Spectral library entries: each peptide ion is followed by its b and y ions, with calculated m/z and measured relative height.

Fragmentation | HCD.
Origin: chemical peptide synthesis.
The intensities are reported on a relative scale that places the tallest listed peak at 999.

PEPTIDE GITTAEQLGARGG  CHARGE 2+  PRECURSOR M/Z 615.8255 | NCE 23
1060.54 [414] (y11)
959.49 [536] (y10)
942.49 [122] (b10)
871.45 [122] (b9)
858.44 [463] (y9)
814.43 [366] (b8)
787.41 [877] (y8)
701.35 [171] (b7)
658.36 [341] (y7)
578.31 [146] (b12++)
573.29 [195] (b6)
549.80 [682] (b11++)
530.77 [999] (y11++)
530.30 [487] (y6)
480.25 [171] (y10++)
444.25 [219] (b5)
417.22 [877] (y5)
373.21 [122] (b4)
360.20 [146] (y4)
289.16 [146] (y3)
272.16 [268] (b3)
171.11 [317] (b2)

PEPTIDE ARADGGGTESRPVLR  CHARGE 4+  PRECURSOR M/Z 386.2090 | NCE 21
686.32 [40] (b8)
585.27 [220] (b7)
564.81 [100] (y11++)
536.30 [140] (y10++)
528.25 [210] (b6)
507.79 [539] (y9++)
490.93 [40] (y14+++)
479.28 [440] (y8++)
471.23 [270] (b5)
428.75 [999] (y7++)
414.21 [180] (b4)
364.23 [599] (y6++)
343.66 [70] (b8++)
319.85 [110] (y8+++)
299.18 [50] (b3)
293.14 [30] (b7++)
264.63 [110] (b6++)
236.12 [80] (b5++)
228.15 [50] (b2)
175.12 [50] (y1)

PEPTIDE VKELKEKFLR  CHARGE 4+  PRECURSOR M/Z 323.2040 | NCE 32
820.50 [250] (y6)
692.41 [759] (y5)
563.37 [639] (y4)
531.82 [120] (y8++)
467.30 [120] (y7++)
435.27 [999] (y3)
410.76 [230] (y6++)
357.21 [100] (b3)
288.20 [769] (y2)
282.19 [40] (y4++)
228.17 [80] (b2)
175.12 [989] (y1)

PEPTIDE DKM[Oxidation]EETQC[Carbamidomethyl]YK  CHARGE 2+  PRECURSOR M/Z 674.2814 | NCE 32
1104.43 [999] (y8)
1038.39 [81] (b8)
957.40 [851] (y7)
828.36 [513] (y6)
699.31 [540] (y5)
649.25 [108] (b5)
616.77 [513] (y9++)
598.27 [122] (y4)
552.72 [81] (y8++)
520.21 [108] (b4)
470.21 [391] (y3)
391.16 [135] (b3)
310.18 [230] (y2)
244.13 [945] (b2)
147.11 [405] (y1)

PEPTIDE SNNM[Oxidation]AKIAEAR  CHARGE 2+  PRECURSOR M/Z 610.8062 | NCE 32
1019.53 [82] (y9)
975.46 [163] (b9)
905.49 [102] (y8)
846.41 [41] (b8)
775.38 [41] (b7)
758.45 [489] (y7)
687.41 [387] (y6)
662.29 [41] (b6)
567.29 [82] (y10++)
559.32 [673] (y5)
534.20 [61] (b5)
510.27 [326] (y9++)
463.16 [163] (b4)
453.25 [163] (y8++)
446.24 [632] (y4)
375.20 [143] (y3)
316.13 [224] (b3)
246.16 [999] (y2)
202.08 [326] (b2)
175.12 [184] (y1)

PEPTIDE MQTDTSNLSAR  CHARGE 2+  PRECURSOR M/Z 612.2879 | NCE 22
1092.53 [40] (y10)
964.47 [999] (y9)
891.39 [30] (b8)
863.42 [210] (y8)
748.39 [120] (y7)
647.35 [100] (y6)
577.23 [30] (b5)
560.32 [40] (y5)
546.77 [130] (y10++)
482.74 [10] (y9++)
476.18 [50] (b4)
446.27 [30] (y4)
361.15 [110] (b3)
333.19 [90] (y3)
260.11 [639] (b2)
246.16 [30] (y2)
175.12 [20] (y1)

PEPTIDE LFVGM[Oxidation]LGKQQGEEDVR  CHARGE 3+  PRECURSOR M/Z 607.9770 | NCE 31
1258.64 [40] (y11)
1145.55 [140] (y10)
1088.53 [50] (y9)
960.44 [210] (y8)
854.92 [110] (y15++)
832.38 [170] (y7)
781.39 [549] (y14++)
731.85 [589] (y13++)
704.32 [310] (y6)
703.34 [100] (y12++)
677.37 [10] (b6)
647.30 [50] (y5)
629.82 [180] (y11++)
573.28 [170] (y10++)
564.29 [30] (b5)
544.77 [50] (y9++)
518.26 [90] (y4)
389.21 [80] (y3)
360.23 [30] (b3)
274.19 [999] (y2)
261.16 [659] (b2)
175.12 [100] (y1)

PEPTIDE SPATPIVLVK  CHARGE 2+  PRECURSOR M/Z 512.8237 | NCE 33
937.61 [20] (y9)
840.56 [410] (y8)
779.47 [30] (b8)
769.52 [340] (y7)
668.47 [999] (y6)
666.38 [70] (b7)
571.42 [50] (y5)
567.31 [30] (b6)
469.31 [310] (y9++)
458.33 [190] (y4)
385.26 [60] (y7++)
359.27 [250] (y3)
357.18 [300] (b4)
334.74 [180] (y6++)
256.13 [420] (b3)
246.18 [200] (y2)
185.09 [589] (b2)
147.11 [310] (y1)

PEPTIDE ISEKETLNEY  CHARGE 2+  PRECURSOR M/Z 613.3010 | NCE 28
1112.51 [838] (y9)
1044.52 [539] (b9)
1025.48 [390] (y8)
915.48 [689] (b8)
896.44 [195] (y7)
801.44 [769] (b7)
768.34 [34] (y6)
688.35 [471] (b6)
639.30 [46] (y5)
587.30 [218] (b5)
538.25 [23] (y4)
522.76 [402] (b9++)
458.24 [299] (b8++)
425.17 [149] (y3)
330.17 [23] (b3)
311.12 [195] (y2)
201.12 [413] (b2)
182.08 [999] (y1)